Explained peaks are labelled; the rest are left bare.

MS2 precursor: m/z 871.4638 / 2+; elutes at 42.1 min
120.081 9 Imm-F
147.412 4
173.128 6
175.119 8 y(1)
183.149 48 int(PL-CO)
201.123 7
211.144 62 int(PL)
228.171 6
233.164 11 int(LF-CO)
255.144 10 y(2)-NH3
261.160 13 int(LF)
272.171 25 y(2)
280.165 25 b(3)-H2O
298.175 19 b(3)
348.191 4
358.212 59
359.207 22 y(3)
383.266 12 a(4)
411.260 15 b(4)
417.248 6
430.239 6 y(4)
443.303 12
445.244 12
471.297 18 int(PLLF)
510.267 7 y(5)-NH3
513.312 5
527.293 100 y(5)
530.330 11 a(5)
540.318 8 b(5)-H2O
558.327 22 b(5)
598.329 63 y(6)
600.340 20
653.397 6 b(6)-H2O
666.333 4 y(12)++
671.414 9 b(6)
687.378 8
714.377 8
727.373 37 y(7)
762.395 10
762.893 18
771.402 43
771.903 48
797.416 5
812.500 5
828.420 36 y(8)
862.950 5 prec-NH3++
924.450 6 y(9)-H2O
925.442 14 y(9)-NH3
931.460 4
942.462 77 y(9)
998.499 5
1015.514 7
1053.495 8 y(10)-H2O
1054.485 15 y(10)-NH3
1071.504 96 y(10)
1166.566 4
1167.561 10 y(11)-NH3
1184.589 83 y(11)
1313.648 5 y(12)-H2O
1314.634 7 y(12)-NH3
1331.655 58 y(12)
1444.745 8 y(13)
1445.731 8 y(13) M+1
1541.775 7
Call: SPLLFLENTEAPASPR - probable
Chemical formula: C78H124N20O25
Error: +4.8 ppm
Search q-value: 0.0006
Peptide ends: one end was not made by the enzyme

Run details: Recorded for this sample: run type: standard; material: synthetic tryptic peptide pool. Precursors were fragmented using HCD; instrument: Orbitrap Fusion ETD. These are synthetic peptides, not a digest.